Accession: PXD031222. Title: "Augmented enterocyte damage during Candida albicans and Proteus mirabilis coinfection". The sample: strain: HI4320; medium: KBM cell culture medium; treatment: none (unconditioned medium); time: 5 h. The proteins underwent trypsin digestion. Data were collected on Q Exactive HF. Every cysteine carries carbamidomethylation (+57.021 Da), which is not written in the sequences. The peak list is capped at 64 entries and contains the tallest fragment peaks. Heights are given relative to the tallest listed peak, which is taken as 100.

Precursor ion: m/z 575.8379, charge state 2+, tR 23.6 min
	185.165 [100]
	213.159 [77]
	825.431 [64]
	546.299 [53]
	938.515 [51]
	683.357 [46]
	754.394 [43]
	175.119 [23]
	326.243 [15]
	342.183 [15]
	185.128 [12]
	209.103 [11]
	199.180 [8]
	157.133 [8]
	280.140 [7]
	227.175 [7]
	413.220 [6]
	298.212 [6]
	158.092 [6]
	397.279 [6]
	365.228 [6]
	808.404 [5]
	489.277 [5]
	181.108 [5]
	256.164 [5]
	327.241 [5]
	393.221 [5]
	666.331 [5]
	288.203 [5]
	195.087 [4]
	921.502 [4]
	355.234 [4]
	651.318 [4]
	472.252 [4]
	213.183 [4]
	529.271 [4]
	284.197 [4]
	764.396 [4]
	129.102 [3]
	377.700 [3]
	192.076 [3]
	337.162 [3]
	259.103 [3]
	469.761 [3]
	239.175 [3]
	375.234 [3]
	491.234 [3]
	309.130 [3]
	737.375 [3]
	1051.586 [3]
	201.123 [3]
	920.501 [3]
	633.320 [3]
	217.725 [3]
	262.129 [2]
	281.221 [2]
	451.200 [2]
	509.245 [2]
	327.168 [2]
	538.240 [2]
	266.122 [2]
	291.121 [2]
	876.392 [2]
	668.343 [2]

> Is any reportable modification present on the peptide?
No, none.

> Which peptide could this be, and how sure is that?
VIIAAHGNSLR
Assignment confidence: firm, 98%
Close rivals: none close

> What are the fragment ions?
157.133,int IA-CO
158.092,y1-NH3
175.119,y1
181.108,int AH-CO
185.128,int IA
185.165,a2
195.087,int HG
199.180,int II-CO
201.123,int SL
209.103,int AH
213.159,b2
227.175,int II
256.164,int IAA
259.103,int GNS
266.122,int AHG
280.140,int AAH
288.203,y2
298.212,int IIA
309.130,int HGN
326.243,b3
337.162,int AAHG
342.183,y6²⁺
375.234,y3
377.700,y7²⁺
393.221,int IAAH
397.279,b4
413.220,y8²⁺
469.761,y9²⁺
472.252,y4-NH3
489.277,y4
529.271,y5-NH3
546.299,y5
666.331,y6-NH3
683.357,y6
754.394,y7
808.404,y8-NH3
825.431,y8
920.501,y9-H2O
938.515,y9

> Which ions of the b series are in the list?
b2, b3 and b4.

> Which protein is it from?
2,3-bisphosphoglycerate-dependent phosphoglycerate mutase (gpmA, B4EST0, Proteus mirabilis), residues 179 to 189 (not unique: other genes encoding it, 1).

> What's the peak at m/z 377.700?
m/z: 377.700 | Ion: y7²⁺ | Description: the last 7 residues (AHGNSLR), charge 2+